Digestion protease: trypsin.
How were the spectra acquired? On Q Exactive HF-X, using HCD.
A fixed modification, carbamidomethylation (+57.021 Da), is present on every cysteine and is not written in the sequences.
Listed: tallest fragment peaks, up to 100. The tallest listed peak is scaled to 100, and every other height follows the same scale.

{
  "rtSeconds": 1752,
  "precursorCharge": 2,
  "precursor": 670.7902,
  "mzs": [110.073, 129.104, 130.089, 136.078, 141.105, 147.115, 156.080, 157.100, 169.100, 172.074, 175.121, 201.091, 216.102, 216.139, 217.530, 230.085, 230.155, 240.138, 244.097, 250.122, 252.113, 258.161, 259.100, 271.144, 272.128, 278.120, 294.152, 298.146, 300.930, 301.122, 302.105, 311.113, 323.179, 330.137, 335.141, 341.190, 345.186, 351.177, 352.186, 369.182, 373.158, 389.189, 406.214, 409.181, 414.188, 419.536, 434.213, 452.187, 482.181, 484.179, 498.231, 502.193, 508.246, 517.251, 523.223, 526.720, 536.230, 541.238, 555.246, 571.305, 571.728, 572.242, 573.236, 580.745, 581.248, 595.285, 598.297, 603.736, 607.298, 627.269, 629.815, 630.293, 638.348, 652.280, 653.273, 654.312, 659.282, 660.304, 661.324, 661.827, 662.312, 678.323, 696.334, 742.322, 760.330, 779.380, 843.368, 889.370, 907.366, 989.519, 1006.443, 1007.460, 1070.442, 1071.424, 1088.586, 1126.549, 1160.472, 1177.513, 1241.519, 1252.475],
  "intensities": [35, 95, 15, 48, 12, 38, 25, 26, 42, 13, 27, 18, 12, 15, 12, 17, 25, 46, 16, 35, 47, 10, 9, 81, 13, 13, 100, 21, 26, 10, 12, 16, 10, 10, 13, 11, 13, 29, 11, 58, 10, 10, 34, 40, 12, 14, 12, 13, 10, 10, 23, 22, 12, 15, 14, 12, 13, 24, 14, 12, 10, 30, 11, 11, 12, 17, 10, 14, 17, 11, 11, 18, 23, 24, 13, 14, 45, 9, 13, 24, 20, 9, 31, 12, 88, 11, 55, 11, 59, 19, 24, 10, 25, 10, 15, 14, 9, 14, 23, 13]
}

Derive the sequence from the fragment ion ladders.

Precursor m/z = 670.7902, charge = 2+, neutral mass = 1339.566 Da.

y ladder as read from the C-terminus, with water plus a proton (19.018) as the base:
y1 147.115: +128.097 = K
y2 294.152: +147.037 = M(+15.99)
y3 409.181: +115.029 = D
y4 572.242: +163.061 = Y
y5 659.282: +87.040 = S
y6 760.330: +101.048 = T
y7 907.366: +147.036 = M(+15.99)
y8 1070.442: +163.076 = Y
The last y ion falls 270.13 short of MH+, which corresponds to tentatively N + R, order unknown

We read the b series from the N-terminus, starting from a proton (1.007):
b(n) 157.100: +156.093 = tentatively R, or G + V, order unknown
b(n) 271.144: +114.044 = N
b(n) 434.213: +163.069 = Y
b(n) 581.248: +147.035 = M(+15.99)

Partial sequence: [156.093 Da]NYM(ox)TSYDM(ox)K.

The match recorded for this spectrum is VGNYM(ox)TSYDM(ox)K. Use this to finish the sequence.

156.093 = VG (calculated 156.090)
The peptide's calculated mass is 1339.542 Da.

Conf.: 99%
Marked peaks:
y2	294.152
a2	129.104
y6	760.330
b3	271.144
y7	907.366
y7-CH4SO	843.368
imm(Y)	136.078
y5	659.282
y3	409.181
y1	147.115
a4	406.214
y6-CH4SO	696.334
y4	572.242
b2	157.100
y2-CH4SO	230.155
y8	1070.442
y5-CH4SO	595.285
y1-NH3	130.089
b5-CH4SO	517.251
internal GNY	335.141
b4	434.213
y4-CH4SO	508.246
b5	581.248
y8-H2O^2	526.720
y6-H2O	742.322
internal GNYM(ox)	482.181